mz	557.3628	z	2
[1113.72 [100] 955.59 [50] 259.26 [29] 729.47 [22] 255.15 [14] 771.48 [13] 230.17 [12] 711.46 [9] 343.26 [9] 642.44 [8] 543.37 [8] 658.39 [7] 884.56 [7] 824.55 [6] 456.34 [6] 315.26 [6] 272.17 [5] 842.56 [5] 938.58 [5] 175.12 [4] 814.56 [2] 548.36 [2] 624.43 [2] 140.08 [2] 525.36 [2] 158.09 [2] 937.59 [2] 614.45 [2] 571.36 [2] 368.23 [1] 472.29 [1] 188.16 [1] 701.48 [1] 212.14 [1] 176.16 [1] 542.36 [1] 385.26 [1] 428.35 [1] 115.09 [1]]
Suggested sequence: [+229.1629]-LISVSLPR (prob. 0.99)
Modifications: a TMT 6/10/11-plex tag on the N-terminus; Elemental formula: C48[13C]4H93N12[15N]O13; Theoretical neutral mass: 1112.7120 Da; Error: -0.9 ppm; Cleavages seen: 7 of 7; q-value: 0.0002; Source protein: Large ribosomal subunit protein uL5 (rplE, P12877); Neutral mass: 1112.711 Da; Order not shown by the fragments: none
Identified fragments:
- 158.09: y1-NH3
- 175.12: y1
- 230.17: cleaved tag
- 255.15: y2-NH3
- 272.17: y2
- 315.26: a1
- 343.26: b1
- 368.23: y3-NH3
- 385.26: y3
- 428.35: a2
- 456.34: b2
- 472.29: y4
- 525.36: b3-H2O
- 543.37: b3
- 548.36: p-H2O 2+
- 571.36: y5
- 614.45: a4
- 624.43: b4-H2O
- 642.44: b4
- 658.39: y6
- 701.48: a5
- 711.46: b5-H2O
- 729.47: b5
- 771.48: y7
- 814.56: a6
- 824.55: b6-H2O
- 842.56: b6
- 1113.72: p

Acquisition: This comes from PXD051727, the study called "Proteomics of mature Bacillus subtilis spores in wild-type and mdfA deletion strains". The biological material was derived from Bacillus subtilis PY79. Spores lysed in 8 M urea, reduced with TCEP, alkylated with chloroacetamide, digested with LysC and trypsin, C18 desalted, TMT10plex labelled, high-pH reversed-phase fractionated into 8 fractions; nano-UPLC C18 with Orbitrap Fusion Lumos HCD data-dependent acquisition. Sample conditions: strain: PY79; material: mature spores; extract: high pH reversed-phase peptide fraction; fraction: 8. The protease used was trypsin.